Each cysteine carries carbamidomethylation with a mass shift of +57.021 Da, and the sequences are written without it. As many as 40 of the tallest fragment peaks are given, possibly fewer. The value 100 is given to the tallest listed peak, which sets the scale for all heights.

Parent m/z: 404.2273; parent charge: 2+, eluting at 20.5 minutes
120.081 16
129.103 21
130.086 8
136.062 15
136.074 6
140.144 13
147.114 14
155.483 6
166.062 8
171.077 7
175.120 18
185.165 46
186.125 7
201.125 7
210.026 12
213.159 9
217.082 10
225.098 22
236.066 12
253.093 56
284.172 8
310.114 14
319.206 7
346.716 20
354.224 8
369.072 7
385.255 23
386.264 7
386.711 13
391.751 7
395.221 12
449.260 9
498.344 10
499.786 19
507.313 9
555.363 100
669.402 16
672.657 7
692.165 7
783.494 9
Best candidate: DHGLPIR, 0.98
Mods: none; Chemical formula: C35H58N12O10; Calculated monoisotopic mass: 806.4399 Da; Matched intensity: 44%; Cleavages seen: 5 of 6; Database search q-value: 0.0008; Measured neutral mass: 806.440 Da
Fragment ions: y5+ = 555.36; b2+ = 253.09; y3+ = 385.26; a2+ = 225.10; y6++ = 346.72; y1+ = 175.12; b3+ = 310.11; p-H2O++ = 395.22; y4+ = 498.34

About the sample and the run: Proteins were subjected to digestion with trypsin. Instrument and fragmentation method: LTQ Orbitrap Elite, HCD.